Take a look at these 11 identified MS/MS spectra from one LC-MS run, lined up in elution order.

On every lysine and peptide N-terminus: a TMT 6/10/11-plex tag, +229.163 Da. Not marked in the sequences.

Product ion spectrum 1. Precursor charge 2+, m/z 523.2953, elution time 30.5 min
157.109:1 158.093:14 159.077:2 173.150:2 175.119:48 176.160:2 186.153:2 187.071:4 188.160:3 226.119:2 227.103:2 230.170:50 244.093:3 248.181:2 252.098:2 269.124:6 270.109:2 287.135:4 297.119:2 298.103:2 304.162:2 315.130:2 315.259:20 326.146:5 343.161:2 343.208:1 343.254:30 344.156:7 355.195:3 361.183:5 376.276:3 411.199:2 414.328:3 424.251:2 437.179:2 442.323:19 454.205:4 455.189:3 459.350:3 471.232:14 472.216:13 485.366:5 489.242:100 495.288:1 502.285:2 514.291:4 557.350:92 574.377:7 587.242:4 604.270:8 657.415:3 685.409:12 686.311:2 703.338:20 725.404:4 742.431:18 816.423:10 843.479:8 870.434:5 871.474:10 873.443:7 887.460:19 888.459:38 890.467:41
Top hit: IVDQGER - 0.99
Mods: only the fixed ones | Backbone bonds with an ion: 6 of 6
Marked peaks:
- 157.11: y_1-H2O
- 158.09: y_1-NH3
- 159.08: internal GE-CO
- 175.12: y_1
- 187.07: internal GE
- 230.17: cleaved tag
- 244.09: internal DQ
- 287.14: y_2-NH3
- 297.12: internal QGE-H2O
- 304.16: y_2
- 315.13: internal QGE
- 315.26: a_1
- 343.16: internal VDQ
- 343.25: b_1
- 344.16: y_3-NH3
- 361.18: y_3
- 414.33: a_2
- 442.32: b_2
- 471.23: y_4-H2O
- 472.22: y_4-NH3
- 489.24: y_4
- 514.29: precursor-H2O++
- 557.35: b_3
- 587.24: y_5-NH3
- 604.27: y_5
- 657.42: a_4
- 685.41: b_4
- 686.31: y_6-NH3
- 703.34: y_6
- 725.40: b_5-NH3
- 742.43: b_5
- 843.48: a_6
- 871.47: b_6

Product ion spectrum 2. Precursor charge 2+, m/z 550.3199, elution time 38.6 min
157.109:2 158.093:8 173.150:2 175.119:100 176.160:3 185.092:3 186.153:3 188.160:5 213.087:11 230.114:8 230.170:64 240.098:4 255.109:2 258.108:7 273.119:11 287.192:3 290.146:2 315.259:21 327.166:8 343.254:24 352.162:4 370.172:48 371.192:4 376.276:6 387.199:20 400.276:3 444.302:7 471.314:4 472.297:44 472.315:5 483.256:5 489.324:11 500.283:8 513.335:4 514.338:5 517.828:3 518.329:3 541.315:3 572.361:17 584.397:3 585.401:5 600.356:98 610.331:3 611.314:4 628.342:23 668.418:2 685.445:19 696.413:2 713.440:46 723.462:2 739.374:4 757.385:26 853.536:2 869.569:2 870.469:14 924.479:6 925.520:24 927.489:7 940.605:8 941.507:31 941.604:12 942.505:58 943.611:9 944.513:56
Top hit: IEQLPDR - 0.99
Mods: only the fixed ones | Backbone bonds with an ion: 6 of 6
Marked peaks:
- 157.11: y_1-H2O
- 158.09: y_1-NH3
- 175.12: y_1
- 185.09: internal PD-CO
- 213.09: internal PD
- 230.11: internal EQ-CO
- 230.17: cleaved tag
- 240.10: internal EQ-H2O
- 258.11: internal EQ
- 273.12: y_2-NH3
- 290.15: y_2
- 315.26: a_1
- 343.25: b_1
- 370.17: y_3-NH3
- 371.19: internal EQL
- 387.20: y_3
- 444.30: a_2
- 472.30: b_2
- 483.26: y_4-NH3
- 500.28: y_4
- 541.32: precursor-H2O++
- 572.36: a_3
- 600.36: b_3
- 610.33: y_5-H2O
- 611.31: y_5-NH3
- 628.34: y_5
- 685.45: a_4
- 696.41: b_4-NH3
- 713.44: b_4
- 739.37: y_6-H2O
- 757.39: y_6
- 925.52: b_6

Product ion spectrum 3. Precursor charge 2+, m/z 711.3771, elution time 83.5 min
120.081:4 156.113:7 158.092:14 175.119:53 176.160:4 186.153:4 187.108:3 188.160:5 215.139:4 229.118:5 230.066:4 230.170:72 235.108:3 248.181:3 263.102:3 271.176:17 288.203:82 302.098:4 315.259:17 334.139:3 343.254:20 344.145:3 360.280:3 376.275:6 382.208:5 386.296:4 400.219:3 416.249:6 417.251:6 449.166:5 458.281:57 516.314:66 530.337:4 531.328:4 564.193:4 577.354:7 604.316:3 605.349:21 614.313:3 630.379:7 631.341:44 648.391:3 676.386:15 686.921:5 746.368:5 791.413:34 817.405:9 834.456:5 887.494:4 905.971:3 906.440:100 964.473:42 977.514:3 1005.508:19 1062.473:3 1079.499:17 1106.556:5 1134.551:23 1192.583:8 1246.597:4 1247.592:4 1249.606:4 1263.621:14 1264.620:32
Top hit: LDFADDVELR - 0.99
Mods: only the fixed ones | Backbone bonds with an ion: 9 of 9
Marked peaks:
- 120.08: immonium F
- 158.09: y_1-NH3
- 175.12: y_1
- 229.12: internal VE
- 230.17: cleaved tag
- 235.11: internal DF-CO
- 263.10: internal DF
- 271.18: y_2-NH3
- 288.20: y_2
- 302.10: internal ADD
- 315.26: a_1
- 334.14: internal DFA
- 343.25: b_1
- 344.15: internal DVE
- 400.22: y_3-NH3
- 449.17: internal DFAD
- 458.28: b_2
- 516.31: y_4
- 577.35: a_3
- 605.35: b_3
- 614.31: y_5-NH3
- 631.34: y_5
- 648.39: a_4
- 676.39: b_4
- 746.37: y_6
- 791.41: b_5
- 817.41: y_7
- 906.44: b_6
- 964.47: y_8
- 977.51: a_7
- 1005.51: b_7
- 1062.47: y_9-NH3
- 1079.50: y_9
- 1106.56: a_8
- 1134.55: b_8

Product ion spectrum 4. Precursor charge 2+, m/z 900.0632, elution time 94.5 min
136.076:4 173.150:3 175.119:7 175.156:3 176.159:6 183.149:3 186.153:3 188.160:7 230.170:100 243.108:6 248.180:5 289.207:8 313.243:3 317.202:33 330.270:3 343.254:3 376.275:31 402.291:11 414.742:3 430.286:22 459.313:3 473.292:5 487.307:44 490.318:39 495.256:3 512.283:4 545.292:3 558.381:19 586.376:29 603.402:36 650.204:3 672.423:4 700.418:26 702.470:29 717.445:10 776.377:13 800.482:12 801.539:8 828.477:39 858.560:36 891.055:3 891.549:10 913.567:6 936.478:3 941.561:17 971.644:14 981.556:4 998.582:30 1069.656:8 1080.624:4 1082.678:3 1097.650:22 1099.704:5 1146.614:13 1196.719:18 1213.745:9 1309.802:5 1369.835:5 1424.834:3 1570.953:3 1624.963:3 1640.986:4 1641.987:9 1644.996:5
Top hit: SLGVNQLGVVINK - 0.99
Mods: only the fixed ones | Backbone bonds with an ion: 12 of 12
Marked peaks:
- 230.17: cleaved tag
- 243.11: internal NQ
- 289.21: a_1
- 317.20: b_1
- 376.28: y_1
- 402.29: a_2
- 430.29: b_2
- 459.31: a_3
- 473.29: y_2-NH3
- 487.31: b_3
- 490.32: y_2
- 558.38: a_4
- 586.38: b_4
- 603.40: y_3
- 672.42: a_5
- 700.42: b_5
- 702.47: y_4
- 800.48: a_6
- 801.54: y_5
- 828.48: b_6
- 858.56: y_6
- 891.06: precursor-H2O++
- 891.55: precursor-NH3++
- 913.57: a_7
- 941.56: b_7
- 971.64: y_7
- 981.56: b_8-NH3
- 998.58: b_8
- 1069.66: a_9
- 1080.62: b_9-NH3
- 1082.68: y_8-NH3
- 1097.65: b_9
- 1099.70: y_8
- 1196.72: b_10
- 1213.75: y_9
- 1309.80: b_11
- 1369.84: y_11

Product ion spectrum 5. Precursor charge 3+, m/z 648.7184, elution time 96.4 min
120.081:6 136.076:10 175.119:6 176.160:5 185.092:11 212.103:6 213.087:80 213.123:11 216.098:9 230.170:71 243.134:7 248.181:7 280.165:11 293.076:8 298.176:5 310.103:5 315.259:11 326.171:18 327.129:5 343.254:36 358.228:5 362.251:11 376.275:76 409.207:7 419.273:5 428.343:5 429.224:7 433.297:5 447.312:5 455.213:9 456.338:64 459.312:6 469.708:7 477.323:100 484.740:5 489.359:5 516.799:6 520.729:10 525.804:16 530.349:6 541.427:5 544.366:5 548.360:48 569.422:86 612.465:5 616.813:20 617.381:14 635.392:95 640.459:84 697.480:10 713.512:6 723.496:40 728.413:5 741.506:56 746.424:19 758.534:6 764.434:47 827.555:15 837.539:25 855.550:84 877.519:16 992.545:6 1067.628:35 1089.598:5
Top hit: LLLATNPDLESATK - 0.99
Mods: only the fixed ones | Backbone bonds with an ion: 13 of 13
Marked peaks:
- 185.09: internal PD-CO
- 212.10: internal NP
- 213.09: internal PD
- 216.10: internal TN
- 230.17: cleaved tag
- 243.13: internal LE
- 315.26: a_1
- 326.17: internal PDL
- 327.13: internal NPD
- 343.25: b_1
- 376.28: y_1
- 428.34: a_2
- 455.21: internal PDLE
- 456.34: b_2
- 459.31: y_2-H2O
- 477.32: y_2
- 530.35: y_3-H2O
- 541.43: a_3
- 548.36: y_3
- 569.42: b_3
- 612.47: a_4
- 617.38: y_4-H2O
- 635.39: y_4
- 640.46: b_4
- 713.51: a_5
- 723.50: b_5-H2O
- 741.51: b_5
- 746.42: y_5-H2O
- 764.43: y_5
- 827.56: a_6
- 837.54: b_6-H2O
- 855.55: b_6
- 877.52: y_6
- 992.55: y_7
- 1067.63: b_8
- 1089.60: y_8

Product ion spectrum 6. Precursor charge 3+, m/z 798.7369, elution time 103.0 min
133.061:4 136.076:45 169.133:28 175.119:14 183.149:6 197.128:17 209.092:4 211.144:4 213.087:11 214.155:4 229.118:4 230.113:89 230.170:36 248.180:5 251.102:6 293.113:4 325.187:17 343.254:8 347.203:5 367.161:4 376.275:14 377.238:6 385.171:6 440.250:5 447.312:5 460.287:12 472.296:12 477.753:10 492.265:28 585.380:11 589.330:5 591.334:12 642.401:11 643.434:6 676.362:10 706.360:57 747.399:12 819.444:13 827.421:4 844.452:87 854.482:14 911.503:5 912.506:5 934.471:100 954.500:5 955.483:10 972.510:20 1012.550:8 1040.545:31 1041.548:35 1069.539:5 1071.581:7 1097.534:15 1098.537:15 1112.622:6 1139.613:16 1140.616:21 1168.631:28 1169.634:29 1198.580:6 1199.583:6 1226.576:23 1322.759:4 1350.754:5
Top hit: FDVDLDYEPVQPASELTAR - 0.99
Mods: only the fixed ones | Backbone bonds with an ion: 17 of 18
Marked peaks:
- 136.08: immonium Y
- 169.13: internal PV-CO
- 175.12: y_1
- 197.13: internal PV
- 229.12: internal DL
- 230.17: cleaved tag
- 293.11: internal YE
- 325.19: internal PVQ
- 347.20: y_3
- 377.24: b_1
- 385.17: internal PASE
- 460.29: y_4
- 477.75: y_9-H2O++
- 492.27: b_2
- 589.33: y_5
- 591.33: b_3
- 676.36: y_6
- 706.36: b_4
- 747.40: y_7
- 819.44: b_5
- 827.42: y_8-NH3
- 844.45: y_8
- 934.47: b_6
- 954.50: y_9-H2O
- 955.48: y_9-NH3
- 972.51: y_9
- 1069.54: a_7
- 1071.58: y_10
- 1097.53: b_7
- 1098.54: b_7 M+1
- 1168.63: y_11
- 1169.63: y_11 M+1
- 1198.58: a_8
- 1199.58: a_8 M+1
- 1226.58: b_8

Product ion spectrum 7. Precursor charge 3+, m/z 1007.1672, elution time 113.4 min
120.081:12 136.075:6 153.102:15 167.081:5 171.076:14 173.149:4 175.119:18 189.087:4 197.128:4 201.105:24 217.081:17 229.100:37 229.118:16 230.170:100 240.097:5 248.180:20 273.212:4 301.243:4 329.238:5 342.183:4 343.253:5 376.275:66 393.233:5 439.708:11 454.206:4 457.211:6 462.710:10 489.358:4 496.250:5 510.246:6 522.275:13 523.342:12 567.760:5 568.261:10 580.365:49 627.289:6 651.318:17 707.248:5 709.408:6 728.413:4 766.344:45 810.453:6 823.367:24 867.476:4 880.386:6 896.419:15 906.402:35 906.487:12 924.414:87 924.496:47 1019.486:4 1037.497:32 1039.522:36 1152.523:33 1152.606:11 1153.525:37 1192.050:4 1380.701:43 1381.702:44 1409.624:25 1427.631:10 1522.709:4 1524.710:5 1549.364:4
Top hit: YEEDGTIDTSSIVPMIDGGTEGFK - 0.99
Mods: only the fixed ones | Backbone bonds with an ion: 19 of 23
Marked peaks:
- 120.08: immonium F
- 136.08: immonium Y
- 171.08: internal TS-H2O
- 189.09: internal TS
- 197.13: internal VP
- 201.11: internal PM-CO
- 217.08: internal DT
- 229.10: internal PM
- 229.12: internal ID
- 230.17: cleaved tag
- 342.18: internal PMI
- 376.28: y_1
- 393.23: b_1
- 457.21: internal PMID
- 522.28: b_2
- 523.34: y_2
- 580.37: y_3
- 651.32: b_3
- 709.41: y_4
- 766.34: b_4
- 810.45: y_5
- 823.37: b_5
- 867.48: y_6
- 896.42: a_6
- 906.40: b_6-H2O
- 906.49: y_7-H2O
- 924.41: b_6
- 924.50: y_7
- 1019.49: b_7-H2O
- 1037.50: b_7
- 1039.52: y_8
- 1152.52: b_8
- 1152.61: y_9
- 1153.53: b_8 M+1
- 1380.70: y_11
- 1381.70: y_11 M+1
- 1409.62: b_11-H2O
- 1427.63: b_11
- 1522.71: b_12-H2O

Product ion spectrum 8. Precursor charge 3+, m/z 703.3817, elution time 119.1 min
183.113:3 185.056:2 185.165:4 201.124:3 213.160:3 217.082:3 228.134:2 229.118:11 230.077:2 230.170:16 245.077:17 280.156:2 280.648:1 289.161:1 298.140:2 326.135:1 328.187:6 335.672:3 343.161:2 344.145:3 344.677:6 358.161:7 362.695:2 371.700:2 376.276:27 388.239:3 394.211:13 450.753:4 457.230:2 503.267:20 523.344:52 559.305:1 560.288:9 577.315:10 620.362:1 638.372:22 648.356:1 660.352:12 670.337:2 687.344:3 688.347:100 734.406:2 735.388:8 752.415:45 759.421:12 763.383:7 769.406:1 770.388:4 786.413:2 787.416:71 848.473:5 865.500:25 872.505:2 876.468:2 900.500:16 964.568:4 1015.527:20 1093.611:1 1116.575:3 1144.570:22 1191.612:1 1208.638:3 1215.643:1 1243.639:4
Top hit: GTDGQVIDEVINDFK - 0.99
Mods: only the fixed ones | Backbone bonds with an ion: 13 of 14
Marked peaks:
- 185.17: internal VI-CO
- 201.12: internal ID-CO
- 213.16: internal VI
- 217.08: internal TD
- 228.13: internal QV
- 229.12: internal ID
- 230.08: internal ND
- 230.17: cleaved tag
- 245.08: internal DE
- 326.14: internal DEV-H2O
- 328.19: internal VID
- 343.16: internal IND
- 344.15: internal DEV
- 358.16: internal IDE
- 376.28: y_1
- 388.24: b_2
- 457.23: internal VIDE
- 503.27: b_3
- 523.34: y_2
- 560.29: b_4
- 620.36: y_3-H2O
- 638.37: y_3
- 660.35: a_5
- 670.34: b_5-H2O
- 688.35: b_5
- 734.41: y_4-H2O
- 735.39: y_4-NH3
- 752.42: y_4
- 759.42: a_6
- 769.41: b_6-H2O
- 770.39: b_6-NH3
- 787.42: b_6
- 848.47: y_5-NH3
- 865.50: y_5
- 872.51: a_7
- 900.50: b_7
- 964.57: y_6
- 1015.53: b_8
- 1093.61: y_7
- 1116.58: a_9
- 1144.57: b_9
- 1191.61: y_8-NH3
- 1208.64: y_8
- 1215.64: a_10
- 1243.64: b_10

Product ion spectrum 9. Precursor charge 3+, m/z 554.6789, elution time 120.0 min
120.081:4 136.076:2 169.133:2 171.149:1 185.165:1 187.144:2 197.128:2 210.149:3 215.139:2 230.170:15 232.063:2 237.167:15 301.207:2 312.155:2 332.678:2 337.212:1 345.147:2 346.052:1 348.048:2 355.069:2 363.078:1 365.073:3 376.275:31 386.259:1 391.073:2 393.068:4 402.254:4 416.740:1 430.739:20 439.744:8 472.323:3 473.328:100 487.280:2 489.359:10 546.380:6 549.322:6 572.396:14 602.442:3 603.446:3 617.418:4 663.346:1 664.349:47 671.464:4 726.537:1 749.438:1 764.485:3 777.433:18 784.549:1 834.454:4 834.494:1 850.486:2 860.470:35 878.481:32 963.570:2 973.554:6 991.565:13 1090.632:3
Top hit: ATFDITLVVPK - 0.99
Mods: only the fixed ones | Backbone bonds with an ion: 10 of 10
Marked peaks:
- 120.08: immonium F
- 169.13: internal VP-CO
- 187.14: internal IT-CO
- 197.13: internal VP
- 215.14: internal IT
- 230.17: cleaved tag
- 237.17: y_2++
- 301.21: b_1
- 376.28: y_1
- 402.25: b_2
- 473.33: y_2
- 549.32: b_3
- 572.40: y_3
- 664.35: b_4
- 671.46: y_4
- 749.44: a_5
- 777.43: b_5
- 784.55: y_5
- 850.49: a_6
- 860.47: b_6-H2O
- 878.48: b_6
- 963.57: a_7
- 973.55: b_7-H2O
- 991.57: b_7
- 1090.63: b_8

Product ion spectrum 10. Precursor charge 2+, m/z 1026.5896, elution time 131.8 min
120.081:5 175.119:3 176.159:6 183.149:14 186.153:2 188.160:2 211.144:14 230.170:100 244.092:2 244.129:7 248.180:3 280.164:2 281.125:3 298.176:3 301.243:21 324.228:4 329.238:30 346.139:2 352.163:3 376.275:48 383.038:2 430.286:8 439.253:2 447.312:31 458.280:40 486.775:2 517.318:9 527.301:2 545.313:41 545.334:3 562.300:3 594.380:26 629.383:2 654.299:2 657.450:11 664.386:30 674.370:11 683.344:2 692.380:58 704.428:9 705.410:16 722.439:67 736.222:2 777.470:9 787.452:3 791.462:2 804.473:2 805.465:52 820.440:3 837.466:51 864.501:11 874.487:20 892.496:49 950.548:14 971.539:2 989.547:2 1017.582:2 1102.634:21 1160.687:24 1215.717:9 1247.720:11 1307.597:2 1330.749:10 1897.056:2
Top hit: VESFLSPLIDQFAK - 0.99
Mods: only the fixed ones | Backbone bonds with an ion: 13 of 13
Marked peaks:
- 120.08: immonium F
- 183.15: internal PL-CO
- 211.14: internal PL
- 230.17: cleaved tag
- 244.09: internal DQ
- 280.16: internal LSP-H2O
- 298.18: internal LSP
- 301.24: a_1
- 324.23: internal PLI
- 329.24: b_1
- 376.28: y_1
- 430.29: a_2
- 439.25: internal PLID
- 447.31: y_2
- 458.28: b_2
- 517.32: a_3
- 527.30: b_3-H2O
- 545.31: b_3
- 594.38: y_3
- 664.39: a_4
- 674.37: b_4-H2O
- 692.38: b_4
- 704.43: y_4-H2O
- 705.41: y_4-NH3
- 722.44: y_4
- 777.47: a_5
- 787.45: b_5-H2O
- 805.47: b_5
- 820.44: y_5-NH3
- 837.47: y_5
- 864.50: a_6
- 874.49: b_6-H2O
- 892.50: b_6
- 950.55: y_6
- 971.54: b_7-H2O
- 989.55: b_7
- 1017.58: precursor-H2O++
- 1102.63: b_8
- 1160.69: y_8
- 1215.72: b_9
- 1247.72: y_9
- 1330.75: b_10

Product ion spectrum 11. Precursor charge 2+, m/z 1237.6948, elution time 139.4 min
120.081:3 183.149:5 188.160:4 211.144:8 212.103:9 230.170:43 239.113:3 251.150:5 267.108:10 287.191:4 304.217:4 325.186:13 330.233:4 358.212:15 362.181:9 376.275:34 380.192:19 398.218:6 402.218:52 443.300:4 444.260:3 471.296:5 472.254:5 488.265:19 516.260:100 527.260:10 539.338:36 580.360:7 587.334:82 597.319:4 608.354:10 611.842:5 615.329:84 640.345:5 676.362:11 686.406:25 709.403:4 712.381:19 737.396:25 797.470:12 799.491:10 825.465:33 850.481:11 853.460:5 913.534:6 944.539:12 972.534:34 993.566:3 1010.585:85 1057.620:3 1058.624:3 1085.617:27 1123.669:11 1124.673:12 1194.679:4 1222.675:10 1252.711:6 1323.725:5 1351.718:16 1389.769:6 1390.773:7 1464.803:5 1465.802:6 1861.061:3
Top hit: GDNVPIFLHEIPNLFYK - 0.99
Mods: only the fixed ones | Backbone bonds with an ion: 16 of 16
Marked peaks:
- 120.08: immonium F
- 183.15: internal PI-CO
- 211.14: internal PI
- 212.10: internal PN
- 230.17: cleaved tag
- 239.11: internal HE-CO
- 251.15: internal LH
- 267.11: internal HE
- 287.19: b_1
- 325.19: internal IPN
- 358.21: internal PIF
- 362.18: internal LHE-H2O
- 376.28: y_1
- 380.19: internal LHE
- 398.22: internal FLH
- 402.22: b_2
- 471.30: internal PIFL
- 472.25: internal PNLF
- 488.27: a_3
- 516.26: b_3
- 527.26: internal FLHE
- 539.34: y_2
- 587.33: a_4
- 597.32: b_4-H2O
- 608.35: internal PIFLH
- 611.84: b_9++
- 615.33: b_4
- 676.36: b_10++
- 686.41: y_3
- 712.38: b_5
- 737.40: internal PIFLHE
- 797.47: a_6
- 799.49: y_4
- 825.47: b_6
- 913.53: y_5
- 944.54: a_7
- 972.53: b_7
- 993.57: y_6-NH3
- 1010.59: y_6
- 1057.62: a_8
- 1058.62: a_8 M+1
- 1085.62: b_8
- 1123.67: y_7
- 1124.67: y_7 M+1
- 1194.68: a_9
- 1222.68: b_9
- 1252.71: y_8
- 1323.73: a_10
- 1351.72: b_10
- 1389.77: y_9
- 1390.77: y_9 M+1
- 1464.80: b_11
- 1465.80: b_11 M+1

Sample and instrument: This one is from Drosophila melanogaster. The protein sample was treated with trypsin for digestion. Setup: Orbitrap Fusion, HCD.